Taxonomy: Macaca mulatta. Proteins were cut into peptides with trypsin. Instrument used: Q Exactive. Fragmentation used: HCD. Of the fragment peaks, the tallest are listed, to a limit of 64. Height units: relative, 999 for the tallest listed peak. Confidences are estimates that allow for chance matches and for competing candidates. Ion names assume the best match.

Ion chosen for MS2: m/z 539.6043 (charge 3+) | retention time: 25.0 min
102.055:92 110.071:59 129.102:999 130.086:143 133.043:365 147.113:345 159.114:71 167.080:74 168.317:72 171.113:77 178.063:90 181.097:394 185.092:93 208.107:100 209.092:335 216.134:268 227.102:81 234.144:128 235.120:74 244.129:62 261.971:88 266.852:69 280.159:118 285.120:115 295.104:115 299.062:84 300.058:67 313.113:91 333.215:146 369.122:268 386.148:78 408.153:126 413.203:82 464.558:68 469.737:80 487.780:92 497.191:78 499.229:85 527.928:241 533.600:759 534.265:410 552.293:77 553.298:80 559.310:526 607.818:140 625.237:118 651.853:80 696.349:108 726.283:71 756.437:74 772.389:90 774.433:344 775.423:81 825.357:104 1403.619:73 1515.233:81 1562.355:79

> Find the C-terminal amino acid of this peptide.
That is lysine (K).

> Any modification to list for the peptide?
Yes, as follows: carbamidomethylation on C3.

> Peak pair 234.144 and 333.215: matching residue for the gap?
A gap of 99.071 fits valine (V), residue mass 99.068.

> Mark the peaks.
{"147.113": "y1 +K", "234.144": "y2 +S", "333.215": "y3 +V", "559.310": "y5 +PE", "280.159": "y5^2", "774.433": "y7 +SK", "487.780": "y9^2 +TV", "552.293": "y10^2 +E", "696.349": "y12^2 +C[Carbamidomethyl]Q", "386.148": "b3 +QPC[Carbamidomethyl]", "129.102": "y1-H2O", "130.086": "y1-NH3", "216.134": "y2-H2O", "756.437": "y7-H2O", "607.818": "y11-NH3^2", "208.107": "b2-H2O", "209.092": "b2-NH3", "369.122": "b3-NH3", "497.191": "b4-NH3", "625.237": "b5-H2O", "726.283": "b6-H2O", "825.357": "b7-H2O", "533.600": "p-H2O^3", "227.102": "int PE", "413.203": "int PEVS", "102.055": "E immonium", "133.043": "C(cam) immonium"}

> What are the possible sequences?
QPC[Carbamidomethyl]QETVSKPEVSK
Probability correct: 99%

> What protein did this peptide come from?
Proline rich transmembrane protein 2 (PRRT2, F6YBL7), residues 103 to 116 (not unique: other genes encoding it, 1).

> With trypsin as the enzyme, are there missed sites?
There are none.

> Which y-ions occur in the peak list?
y1, y2, y3, y5, y7, y9, y10 and y12.